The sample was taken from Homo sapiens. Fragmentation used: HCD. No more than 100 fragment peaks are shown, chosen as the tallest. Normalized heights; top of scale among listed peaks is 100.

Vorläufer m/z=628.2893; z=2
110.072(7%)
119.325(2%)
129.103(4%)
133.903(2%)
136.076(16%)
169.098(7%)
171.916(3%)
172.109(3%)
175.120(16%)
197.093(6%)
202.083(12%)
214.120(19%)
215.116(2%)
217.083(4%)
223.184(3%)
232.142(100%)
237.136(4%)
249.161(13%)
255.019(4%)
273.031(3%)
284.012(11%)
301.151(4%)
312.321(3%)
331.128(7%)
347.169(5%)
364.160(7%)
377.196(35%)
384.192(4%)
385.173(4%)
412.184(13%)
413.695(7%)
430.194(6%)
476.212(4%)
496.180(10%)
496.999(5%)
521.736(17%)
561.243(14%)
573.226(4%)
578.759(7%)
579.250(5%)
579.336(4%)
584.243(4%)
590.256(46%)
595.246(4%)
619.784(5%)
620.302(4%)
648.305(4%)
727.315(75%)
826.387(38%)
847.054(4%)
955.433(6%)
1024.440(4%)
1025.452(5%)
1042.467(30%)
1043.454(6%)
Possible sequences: {"VNSEVHNEDGR": 0.99}
Elemental formula: C49H78N18O21
Calculated mass: 1254.5589 Da
Explained intensity: 74%
Bond coverage: 10 of 10
Protein match: Transmembrane protein 106B (TMEM106B, Q9NUM4)
Location: 31-41
Protein's organism: Homo sapiens
Residues whose order the peaks leave open: none
Fragment matches: 232.142 [y2+] | 727.315 [y6+] | 590.256 [y5+] | 826.387 [y7+] | 1042.467 [y9+] | 214.120 [b2+] | 521.736 [y9++] | 175.120 [y1+] | 412.184 [b4-H2O+] | 202.083 [internal-NS] | 496.180 [internal-HNED] | 110.072 [imm H] | 364.160 [y6++] | 578.759 [y10++] | 331.128 [internal-NSE] | 413.695 [y7++] | 955.433 [y8+] | 430.194 [b4+] | 197.093 [b2-NH3+] | 347.169 [y3+] | 1025.452 [b9+ 13C] | 619.784 [prec-NH3++] | 237.136 [internal-VH] | 476.212 [y4+] | 573.226 [y5-NH3+] | 217.083 [internal-SE] | 301.151 [b3+] | 648.305 [b6-H2O+] | 1024.440 [b9+] | 215.116 [y2-NH3+]